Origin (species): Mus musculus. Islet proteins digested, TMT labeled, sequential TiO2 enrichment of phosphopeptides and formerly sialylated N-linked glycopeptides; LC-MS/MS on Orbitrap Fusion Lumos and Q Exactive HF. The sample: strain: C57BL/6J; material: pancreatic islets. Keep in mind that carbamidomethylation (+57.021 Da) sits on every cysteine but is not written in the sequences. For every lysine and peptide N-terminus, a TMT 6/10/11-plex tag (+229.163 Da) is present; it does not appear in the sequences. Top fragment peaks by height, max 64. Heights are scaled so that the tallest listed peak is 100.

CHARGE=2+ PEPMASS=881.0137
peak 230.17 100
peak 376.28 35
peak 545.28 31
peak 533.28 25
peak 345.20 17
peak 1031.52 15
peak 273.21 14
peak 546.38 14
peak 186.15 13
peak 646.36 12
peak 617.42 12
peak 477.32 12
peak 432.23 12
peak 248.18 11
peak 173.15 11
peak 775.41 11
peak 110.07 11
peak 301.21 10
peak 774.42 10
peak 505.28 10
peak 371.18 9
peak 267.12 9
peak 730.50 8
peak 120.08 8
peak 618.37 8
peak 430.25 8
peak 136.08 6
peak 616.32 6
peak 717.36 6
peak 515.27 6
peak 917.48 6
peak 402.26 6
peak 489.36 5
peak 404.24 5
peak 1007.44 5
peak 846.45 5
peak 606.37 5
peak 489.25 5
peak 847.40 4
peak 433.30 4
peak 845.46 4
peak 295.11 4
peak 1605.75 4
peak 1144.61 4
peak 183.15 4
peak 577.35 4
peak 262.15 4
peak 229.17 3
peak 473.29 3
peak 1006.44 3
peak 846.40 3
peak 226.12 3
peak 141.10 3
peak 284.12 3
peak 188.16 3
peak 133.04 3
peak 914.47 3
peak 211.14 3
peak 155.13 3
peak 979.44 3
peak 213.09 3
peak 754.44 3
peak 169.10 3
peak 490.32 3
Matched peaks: 230.17 whole tag, 376.28 y1+, 533.28 b3+, 345.20 b1+, 1031.52 b8+, 546.38 y3+, 646.36 b4+, 617.42 y4+, 432.23 b2+, 775.41 b5+, 505.28 a3+, 730.50 y5+, 618.37 a4+, 515.27 b3-H2O+, 917.48 b7+, 489.36 y2+, 404.24 a2+, 846.45 b6+, 606.37 y10-NH3++, 1144.61 b9+
Peptide call: N[Deamidated]STIQ[Deamidated]AANLAGLK [0.80] or N[Deamidated]STIQAAN[Deamidated]LAGLK [0.15]
Too few site-determining ions to place the modification firmly.
Taxon: Mus musculus | Precursor neutral mass: 1760.013 Da